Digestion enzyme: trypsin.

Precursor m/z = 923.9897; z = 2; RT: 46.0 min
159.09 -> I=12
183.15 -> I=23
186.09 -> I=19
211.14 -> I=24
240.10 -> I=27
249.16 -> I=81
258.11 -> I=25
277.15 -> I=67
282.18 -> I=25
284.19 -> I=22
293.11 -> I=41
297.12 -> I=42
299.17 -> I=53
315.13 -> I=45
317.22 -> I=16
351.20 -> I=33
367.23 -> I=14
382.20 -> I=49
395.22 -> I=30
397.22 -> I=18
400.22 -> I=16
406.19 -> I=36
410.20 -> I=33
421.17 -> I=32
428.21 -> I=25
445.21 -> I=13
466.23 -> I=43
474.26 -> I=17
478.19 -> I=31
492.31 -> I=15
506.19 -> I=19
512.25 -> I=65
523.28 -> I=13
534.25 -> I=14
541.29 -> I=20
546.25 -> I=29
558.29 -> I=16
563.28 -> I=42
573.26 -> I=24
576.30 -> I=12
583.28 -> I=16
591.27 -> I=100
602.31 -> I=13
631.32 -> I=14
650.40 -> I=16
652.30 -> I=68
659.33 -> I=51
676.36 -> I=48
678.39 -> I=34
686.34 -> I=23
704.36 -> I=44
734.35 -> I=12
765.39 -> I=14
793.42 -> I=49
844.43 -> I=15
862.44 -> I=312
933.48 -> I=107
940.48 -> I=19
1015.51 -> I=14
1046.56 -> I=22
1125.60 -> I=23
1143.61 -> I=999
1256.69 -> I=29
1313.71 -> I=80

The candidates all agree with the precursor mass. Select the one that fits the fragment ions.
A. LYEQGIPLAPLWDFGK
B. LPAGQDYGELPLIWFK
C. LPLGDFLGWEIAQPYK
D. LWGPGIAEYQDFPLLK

Candidate A. Totals of matched b and y ions: 15 for A, 2 for B, 2 for C and 0 for D.

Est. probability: 0.99
Annotation: W immonium at 159.09, internal IP-CO at 183.15, internal QG at 186.09, internal IP at 211.14, internal EQ-H2O at 240.10, a2 at 249.16, internal EQ at 258.11, b2 at 277.15, internal PLA at 282.18, internal YE at 293.11, internal EQG-H2O at 297.12, internal QGI at 299.17, internal EQG at 315.13, y3 at 351.20, internal PLW at 397.22, b3 at 406.19, internal YEQ at 421.17, internal EQGI at 428.21, y4 at 466.23, internal YEQG at 478.19, internal PLAPL at 492.31, internal PLWD at 512.25, b4 at 534.25, a5 at 563.28, b5-H2O at 573.26, b5 at 591.27, y5 at 652.30, a6 at 676.36, internal PLAPLW at 678.39, b6-H2O at 686.34, b6 at 704.36, y6 at 765.39, y7-H2O at 844.43, y7 at 862.44, y8 at 933.48, y9 at 1046.56, y10-H2O at 1125.60, y10 at 1143.61, y11 at 1256.69, y12 at 1313.71